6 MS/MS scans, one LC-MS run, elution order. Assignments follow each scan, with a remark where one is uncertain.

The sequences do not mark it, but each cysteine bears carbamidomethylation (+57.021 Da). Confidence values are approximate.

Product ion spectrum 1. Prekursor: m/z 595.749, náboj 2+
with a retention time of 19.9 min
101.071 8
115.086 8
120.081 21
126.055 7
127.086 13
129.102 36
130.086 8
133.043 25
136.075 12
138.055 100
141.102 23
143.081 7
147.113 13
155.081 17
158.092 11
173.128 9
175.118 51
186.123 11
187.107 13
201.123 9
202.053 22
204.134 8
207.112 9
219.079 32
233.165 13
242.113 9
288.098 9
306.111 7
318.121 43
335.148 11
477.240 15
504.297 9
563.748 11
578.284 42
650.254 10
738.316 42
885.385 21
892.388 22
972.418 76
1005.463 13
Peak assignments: 175.118 = y1, 477.240 = y4, 578.284 = y5, 738.316 = y6, 885.385 = y7, 972.418 = y8, 219.079 = b2, 306.111 = b3, 158.092 = y1-17, 155.081 = b2-64, 242.113 = b3-64, 288.098 = b3-18, 650.254 = b6-64, 563.748 = precursor-64^2, 101.071 = immonium Q, 120.081 = immonium F, 133.043 = immonium C(cam)
ID: AM[+15.9949]SFCTSQSR (99%)
Observed mass: 1189.483 Da

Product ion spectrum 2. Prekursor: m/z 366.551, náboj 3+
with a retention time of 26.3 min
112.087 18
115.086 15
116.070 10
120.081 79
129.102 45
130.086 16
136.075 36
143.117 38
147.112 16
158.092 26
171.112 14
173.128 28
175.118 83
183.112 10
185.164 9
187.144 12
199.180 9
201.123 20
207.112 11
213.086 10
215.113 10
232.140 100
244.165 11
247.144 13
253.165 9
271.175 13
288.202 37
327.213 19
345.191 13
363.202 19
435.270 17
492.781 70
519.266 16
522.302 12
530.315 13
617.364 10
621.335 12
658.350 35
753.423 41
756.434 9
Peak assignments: 175.118 = y1, 288.202 = y2, 435.270 = y3, 522.302 = y4, 492.781 = y8^2, 201.123 = b2, 158.092 = y1-17, 271.175 = y2-17, 183.112 = b2-18, 173.128 = a2, 112.087 = immonium R-17, 120.081 = immonium F, 136.075 = immonium Y
ID: ISVLYSFLR (85%)
Observed mass: 1096.631 Da

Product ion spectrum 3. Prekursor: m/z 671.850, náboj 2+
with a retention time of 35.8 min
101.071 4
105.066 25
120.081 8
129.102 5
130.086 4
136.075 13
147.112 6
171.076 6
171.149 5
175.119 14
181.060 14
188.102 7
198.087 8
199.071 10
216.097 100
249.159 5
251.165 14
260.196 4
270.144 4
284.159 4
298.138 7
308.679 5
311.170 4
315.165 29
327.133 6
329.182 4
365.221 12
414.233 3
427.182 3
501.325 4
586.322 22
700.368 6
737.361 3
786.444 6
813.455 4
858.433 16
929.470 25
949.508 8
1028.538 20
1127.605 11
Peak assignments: 175.119 = y1, 1127.605 = y9, 216.097 = b2, 329.182 = b3, 813.455 = y7-64, 198.087 = b2-18, 199.071 = b2-17, 311.170 = b3-18, 188.102 = a2, 315.165 = internal NSL, 101.071 = immonium Q
ID: NTLHLQM[+15.9949]NSLR (50%) / NTLYLQM[+15.9949]SSLR as its M+1 isotope (5%)
Observed mass: 1341.685 Da

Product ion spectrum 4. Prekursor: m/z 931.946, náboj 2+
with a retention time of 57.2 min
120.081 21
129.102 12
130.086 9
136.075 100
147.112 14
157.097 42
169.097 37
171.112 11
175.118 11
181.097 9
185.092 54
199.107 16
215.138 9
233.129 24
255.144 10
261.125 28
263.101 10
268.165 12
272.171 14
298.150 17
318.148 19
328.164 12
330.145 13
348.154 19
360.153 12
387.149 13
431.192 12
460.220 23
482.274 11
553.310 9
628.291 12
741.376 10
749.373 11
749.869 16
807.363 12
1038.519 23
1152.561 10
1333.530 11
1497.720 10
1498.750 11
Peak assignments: no assignments
ID: no peptide assigned
Observed mass: 1861.877 Da

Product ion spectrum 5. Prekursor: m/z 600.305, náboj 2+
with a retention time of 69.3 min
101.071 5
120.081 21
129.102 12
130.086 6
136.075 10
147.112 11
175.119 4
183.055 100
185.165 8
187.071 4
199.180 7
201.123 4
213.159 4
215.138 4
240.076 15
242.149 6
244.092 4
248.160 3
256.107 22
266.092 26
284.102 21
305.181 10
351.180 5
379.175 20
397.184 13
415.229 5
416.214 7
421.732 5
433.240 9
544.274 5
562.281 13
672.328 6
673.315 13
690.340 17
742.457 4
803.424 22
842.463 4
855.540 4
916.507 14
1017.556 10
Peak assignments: no assignments
ID: not identified
Observed mass: 1198.595 Da

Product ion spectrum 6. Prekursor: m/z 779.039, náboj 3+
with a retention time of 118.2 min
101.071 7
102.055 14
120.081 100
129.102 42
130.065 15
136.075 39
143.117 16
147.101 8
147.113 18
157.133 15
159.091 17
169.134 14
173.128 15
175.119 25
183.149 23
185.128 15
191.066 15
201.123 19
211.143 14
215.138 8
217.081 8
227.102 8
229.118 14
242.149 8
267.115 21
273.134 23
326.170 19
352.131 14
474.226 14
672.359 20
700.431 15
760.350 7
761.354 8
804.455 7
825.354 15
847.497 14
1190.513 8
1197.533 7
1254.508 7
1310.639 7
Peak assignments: no assignments
ID: unassigned
Observed mass: 2334.095 Da

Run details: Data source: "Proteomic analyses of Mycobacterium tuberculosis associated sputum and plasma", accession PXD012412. Species listed for the study: Mycobacterium tuberculosis and Homo sapiens. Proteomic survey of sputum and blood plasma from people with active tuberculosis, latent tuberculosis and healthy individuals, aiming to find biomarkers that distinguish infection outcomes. The proteins were cleaved with trypsin. Fragmentation by HCD; spectra measured on Q Exactive.